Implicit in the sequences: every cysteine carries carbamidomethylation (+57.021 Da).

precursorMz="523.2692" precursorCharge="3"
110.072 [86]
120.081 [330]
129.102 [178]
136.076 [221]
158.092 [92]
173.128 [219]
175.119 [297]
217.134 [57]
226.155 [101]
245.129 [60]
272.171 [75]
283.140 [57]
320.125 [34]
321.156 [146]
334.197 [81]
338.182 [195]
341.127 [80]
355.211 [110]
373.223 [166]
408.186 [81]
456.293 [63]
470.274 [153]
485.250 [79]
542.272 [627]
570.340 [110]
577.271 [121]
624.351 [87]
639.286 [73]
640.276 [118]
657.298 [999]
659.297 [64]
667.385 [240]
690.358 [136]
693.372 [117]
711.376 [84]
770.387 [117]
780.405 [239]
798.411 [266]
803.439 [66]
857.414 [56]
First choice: KPFPPGSSIN(deam)GFYR, very strong
Mods: deamidation on N10
Chemical formula: C74H106N18O20
Precursor mass error: +1.7 ppm
Backbone bonds with an ion: 11 of 13
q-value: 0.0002
Protein match: NTR domain-containing protein (DPMN_172131, A0A9D4E2J1)
Residues: 181-194
Organism: Dreissena polymorpha
Neutral mass: 1566.786 Da
Order taken from the database: K1-P2, P5-G6
Annotated peaks:
175.12 → y(1)
338.18 → y(2)
485.25 → y(3)
542.27 → y(4)
657.30 → y(5)
770.39 → y(6)
857.41 → y(7)
226.16 → b(2)
373.22 → b(3)
470.27 → b(4)
624.35 → b(6)
711.38 → b(7)
798.41 → b(8)
158.09 → y(1)-17
321.16 → y(2)-17
640.28 → y(5)-17
355.21 → b(3)-18
693.37 → b(7)-18
780.41 → b(8)-18
217.13 → int PF-28
245.13 → int PF
320.13 → int N(deam)GF
120.08 → imm(F)
136.08 → imm(Y)

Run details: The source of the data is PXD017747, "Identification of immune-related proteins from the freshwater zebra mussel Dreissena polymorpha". Species of origin: Dreissena polymorpha. Proteins were subjected to digestion with trypsin. Instrument: Q Exactive HF.